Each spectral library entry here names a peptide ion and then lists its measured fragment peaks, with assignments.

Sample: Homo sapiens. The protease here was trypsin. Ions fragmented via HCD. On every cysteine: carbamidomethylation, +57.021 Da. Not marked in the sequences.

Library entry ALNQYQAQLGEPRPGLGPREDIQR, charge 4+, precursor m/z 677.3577
> 101.071, 181 = imm(Q)
> 110.071, 152
> 120.081, 140
> 129.102, 537
> 130.065, 141
> 130.086, 124
> 132.076, 350
> 136.075, 564 = imm(Y)
> 147.112, 166
> 157.133, 1000 = a2
> 159.091, 160
> 175.119, 586 = y1
> 181.097, 150
> 185.128, 338 = b2
> 200.103, 149 = internal QA
> 209.055, 134
> 226.082, 281
> 228.134, 106 = internal LN
> 243.108, 429 = internal NQ
> 278.153, 210
> 292.129, 213 = internal QY
> 299.171, 140 = b3
> 311.134, 134
> 316.199, 102
> 343.138, 112
> 393.180, 127
> 403.158, 127
> 406.170, 120 = internal NQY
> 416.261, 642 = y3
> 497.610, 620 = y13^3
> 531.290, 103 = y4
> 559.632, 124 = y15^3
> 559.966, 145 = y15^3 isotope
> 592.811, 282
> 597.327, 174 = y16^3
> 619.335, 231 = y11^2
> 640.011, 263 = y17^3
> 663.690, 735 = y18^3
> 700.378, 169
> 700.702, 469
> 706.377, 851 = y19^3
> 710.038, 101
> 715.896, 117
> 737.399, 531 = y13-NH3^2
> 745.911, 339 = y13^2
> 760.732, 837 = y20^3
> 763.400, 100
> 764.398, 100
> 787.408, 126
> 797.743, 279
> 803.419, 235 = y21^3
> 806.744, 98
> 830.087, 100
> 830.427, 475 = y15-NH3^2
> 835.757, 100
> 839.432, 128
> 841.431, 278 = y22^3
> 886.974, 198 = y16-NH3^2
> 932.963, 102
> 950.998, 144 = y17-NH3^2
> 986.524, 123 = y18-NH3^2
> 987.020, 179 = y18-NH3^2 isotope
> 995.035, 98 = y18^2
> 1050.547, 103 = y19-NH3^2
Posterior probability: 0.99

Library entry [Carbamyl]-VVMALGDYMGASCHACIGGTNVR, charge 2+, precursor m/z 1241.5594
> 231.117, 45 = internal VM
> 242.150, 709 = b2
> 302.153, 109 = internal VMA
> 357.177, 37 = internal ALGD
> 373.190, 890 = b3
> 388.229, 52 = y3
> 401.223, 41
> 444.228, 1000 = b4
> 488.218, 84
> 489.278, 41 = y4
> 546.300, 129 = y5
> 557.313, 284 = b5
> 587.286, 134
> 603.321, 602 = y6
> 614.334, 97 = b6
> 716.405, 192 = y7
> 729.362, 95 = b7
> 730.332, 130 = y14^2
> 795.849, 79 = y15^2
> 876.436, 382 = y8
> 877.385, 335 = y16^2
> 892.416, 63 = b8
> 893.442, 83
> 934.891, 71 = y17^2
> 947.472, 360 = y9
> 963.406, 188 = y18^2
> 1019.949, 168 = y19^2
> 1055.470, 157 = y20^2
> 1084.528, 230 = y10
> 1092.676, 57
> 1118.685, 121
> 1120.984, 162 = y21^2
> 1170.520, 228 = y22^2
> 1220.062, 223
> 1224.549, 55
> 1232.579, 54
> 1233.054, 224 = p-NH3^2
> 1244.557, 172 = y11
> 1331.593, 366 = y12
> 1332.556, 176
> 1333.595, 74
> 1402.628, 154 = y13
> 1442.627, 41 = y14-NH3
> 1459.652, 648 = y14
> 1535.620, 50
> 1536.652, 39
> 1590.691, 338 = y15
> 1606.682, 54 = b15
> 1744.804, 50
> 1745.810, 77
> 1753.758, 243 = y16
> 1766.718, 54 = b16
> 1792.914, 120
> 1852.764, 39
> 1868.785, 140 = y17
> 1879.807, 59 = b17
> 1880.780, 57
> 1908.761, 39 = y18-NH3
> 1925.814, 534 = y18
> 2038.906, 188 = y19
> 2040.862, 99
> 2109.952, 135
> 2110.924, 142
> 2111.894, 74
Posterior probability: 0.99